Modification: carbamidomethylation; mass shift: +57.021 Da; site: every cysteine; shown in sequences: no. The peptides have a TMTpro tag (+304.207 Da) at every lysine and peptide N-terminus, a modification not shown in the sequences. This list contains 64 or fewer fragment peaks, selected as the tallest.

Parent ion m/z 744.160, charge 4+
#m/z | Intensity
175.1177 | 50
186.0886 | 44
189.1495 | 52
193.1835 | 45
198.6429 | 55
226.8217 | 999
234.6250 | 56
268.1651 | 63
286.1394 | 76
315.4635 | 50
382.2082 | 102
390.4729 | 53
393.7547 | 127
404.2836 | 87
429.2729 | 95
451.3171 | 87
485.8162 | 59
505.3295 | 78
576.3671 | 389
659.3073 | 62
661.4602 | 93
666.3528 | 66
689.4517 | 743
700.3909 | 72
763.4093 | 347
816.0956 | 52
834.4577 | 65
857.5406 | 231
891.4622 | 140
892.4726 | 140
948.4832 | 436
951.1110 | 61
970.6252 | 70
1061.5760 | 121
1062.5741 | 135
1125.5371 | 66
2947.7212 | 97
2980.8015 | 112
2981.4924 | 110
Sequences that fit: {"VTALPAIADDSGLAVDVLGGAPGIYSAR": "90%"}
PTMs: only the fixed ones | Matched intensity: 59% | Backbone bonds with an ion: 12 of 27 | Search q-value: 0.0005 | Observed mass: 2972.611 Da | Stretches of unproven order: P5-A6, A8-V17, G20-A21, G23-A27
Identified fragments: [(175.1177, "y1"), (186.0886, "int(GGA)"), (268.1651, "int(PGI)"), (286.1394, "int(AVD)"), (382.2082, "y7(2+)"), (404.2836, "b1"), (505.3295, "b2"), (576.3671, "b3"), (661.4602, "a4"), (666.3528, "y6"), (689.4517, "b4"), (763.4093, "y7"), (857.5406, "b6"), (891.4622, "y9"), (892.4726, "y9 isotope"), (948.4832, "y10"), (970.6252, "b7"), (1061.5760, "y11"), (1062.5741, "y11 isotope")]

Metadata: The sample was digested using trypsin. The peptides were measured on Orbitrap Fusion Lumos.